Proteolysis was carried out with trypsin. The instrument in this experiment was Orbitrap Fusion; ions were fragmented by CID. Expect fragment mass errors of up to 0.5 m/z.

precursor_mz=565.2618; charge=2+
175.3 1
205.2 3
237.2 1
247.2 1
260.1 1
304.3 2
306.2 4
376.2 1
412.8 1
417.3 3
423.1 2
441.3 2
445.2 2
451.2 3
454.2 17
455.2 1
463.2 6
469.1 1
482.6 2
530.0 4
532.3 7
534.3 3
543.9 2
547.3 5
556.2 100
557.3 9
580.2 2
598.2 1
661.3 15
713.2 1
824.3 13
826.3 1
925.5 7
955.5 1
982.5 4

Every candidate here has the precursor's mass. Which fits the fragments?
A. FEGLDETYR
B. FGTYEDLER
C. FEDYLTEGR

Candidate B: FGTYEDLER.

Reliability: 99%
What each peak is: 205.2 b2; 304.3 y2; 306.2 b3; 417.3 y3; 451.2 b4-H2O; 454.2 y7-H2O++; 463.2 y7++; 532.3 y4; 556.2 parent-H2O++; 661.3 y5; 824.3 y6; 925.5 y7; 955.5 b8; 982.5 y8